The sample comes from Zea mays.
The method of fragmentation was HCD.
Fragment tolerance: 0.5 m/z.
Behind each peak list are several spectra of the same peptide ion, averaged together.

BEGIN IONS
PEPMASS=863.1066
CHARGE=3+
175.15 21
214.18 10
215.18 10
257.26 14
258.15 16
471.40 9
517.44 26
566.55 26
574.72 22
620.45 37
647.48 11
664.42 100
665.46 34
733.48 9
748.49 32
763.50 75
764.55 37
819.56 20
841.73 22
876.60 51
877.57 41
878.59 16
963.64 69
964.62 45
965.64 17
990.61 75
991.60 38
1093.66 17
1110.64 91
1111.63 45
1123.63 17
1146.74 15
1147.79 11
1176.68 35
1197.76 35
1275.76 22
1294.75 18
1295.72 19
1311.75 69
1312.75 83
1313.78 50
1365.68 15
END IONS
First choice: AQGLHIQAGNWVN(+0.98)SFSLVFVDQR (85%); else AQGLHIQAGN(+0.98)WVNSFSLVFVDQR (10%)
Localization is not certain.
Modifications: deamidation on N13
Matched intensity: 77%
Backbone bonds with an ion: 14 of 22
Peak annotations for the first candidate: 175.15 (y(1)) | 257.26 (b(3)) | 517.44 (y(4)) | 620.45 (b(6)) | 647.48 (y(5)-NH3) | 664.42 (y(5)) | 665.46 (y(5) 13C) | 748.49 (b(7)) | 763.50 (y(6)) | 764.55 (y(6) 13C) | 819.56 (b(8)) | 876.60 (y(7) or b(9)) | 963.64 (y(8)) | 964.62 (y(8) 13C) | 990.61 (b(10)) | 991.60 (b(10) 13C) | 1093.66 (y(9)-NH3) | 1110.64 (y(9)) | 1111.63 (y(9) 13C) | 1176.68 (b(11)) | 1197.76 (y(10)) | 1275.76 (b(12)) | 1294.75 (y(11)-H2O) | 1295.72 (y(11)-NH3) | 1312.75 (y(11)) | 1313.78 (y(11) 13C)